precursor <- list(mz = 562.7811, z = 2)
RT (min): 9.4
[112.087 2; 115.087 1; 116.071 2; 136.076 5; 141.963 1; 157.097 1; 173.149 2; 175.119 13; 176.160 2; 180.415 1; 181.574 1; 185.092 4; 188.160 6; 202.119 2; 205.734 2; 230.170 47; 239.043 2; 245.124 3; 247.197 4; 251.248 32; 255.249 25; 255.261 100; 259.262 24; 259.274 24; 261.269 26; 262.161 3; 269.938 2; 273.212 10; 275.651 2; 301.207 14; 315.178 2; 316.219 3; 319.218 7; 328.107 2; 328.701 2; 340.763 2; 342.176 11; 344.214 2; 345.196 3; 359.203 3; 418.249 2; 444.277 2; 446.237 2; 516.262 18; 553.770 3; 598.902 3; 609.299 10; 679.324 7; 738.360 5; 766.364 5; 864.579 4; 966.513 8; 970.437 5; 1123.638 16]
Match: (tmt)-NGDYSPSR, 98%
PTMs: a TMT 6/10/11-plex tag on the N-terminus; Precursor error: +1.4 ppm; Measured neutral mass: 1123.548 Da; Stretches of unproven order: G2-D3, P6-S7
Labelled peaks:
175.12  y1
359.20  y3
446.24  y4
609.30  y5
344.21  b1
516.26  b3
679.32  b4
766.36  b5
245.12  y2-NH3
342.18  y3-NH3
316.22  a1
738.36  a5
553.77  p-H2O²⁺
112.09  Imm-R-NH3
136.08  Imm-Y
230.17  cleaved tag

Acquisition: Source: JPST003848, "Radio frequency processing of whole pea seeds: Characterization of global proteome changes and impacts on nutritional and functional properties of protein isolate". Material from Lathyrus oleraceus subsp. oleraceus was analysed. Sample conditions: material: seed protein isolate. Cleaved with trypsin. Instrument for these spectra: Q Exactive.